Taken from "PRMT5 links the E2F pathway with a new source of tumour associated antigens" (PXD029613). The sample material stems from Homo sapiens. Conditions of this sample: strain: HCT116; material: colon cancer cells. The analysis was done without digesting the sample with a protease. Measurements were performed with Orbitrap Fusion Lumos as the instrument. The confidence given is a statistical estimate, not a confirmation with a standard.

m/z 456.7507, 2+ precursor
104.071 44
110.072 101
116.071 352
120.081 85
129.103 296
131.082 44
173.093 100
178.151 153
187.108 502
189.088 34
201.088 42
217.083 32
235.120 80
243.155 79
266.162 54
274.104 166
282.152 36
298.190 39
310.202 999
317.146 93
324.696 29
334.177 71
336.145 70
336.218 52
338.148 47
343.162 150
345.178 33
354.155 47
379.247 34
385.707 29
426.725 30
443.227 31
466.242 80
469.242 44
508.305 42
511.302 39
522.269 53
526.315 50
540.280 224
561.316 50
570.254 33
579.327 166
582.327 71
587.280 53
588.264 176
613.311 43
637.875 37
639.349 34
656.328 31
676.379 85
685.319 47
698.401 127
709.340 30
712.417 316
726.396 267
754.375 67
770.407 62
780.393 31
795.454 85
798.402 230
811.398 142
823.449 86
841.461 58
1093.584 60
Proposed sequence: AEHKIFPA
Conf.: near certain, 99%
Modified residues: none
Calculated mass: 911.4865 Da
Explained intensity: 33%
From protein: Trifunctional purine biosynthetic protein adenosine-3 (GART, P22102)
Protein positions: 979-986
Residues the ladder does not order: none
Marked peaks: y2 at 187.11, y6 at 712.42, b6 at 726.40, b5 at 579.33, a6 at 698.40, imm H at 110.07, a2 at 173.09, b7 at 823.45, a7 at 795.45, imm F at 120.08, b4 at 466.24, y3 at 334.18, y7 at 841.46, int. HKIF at 526.32, b5-H2O at 561.32, b3 at 338.15, b2 at 201.09, int. HKI at 379.25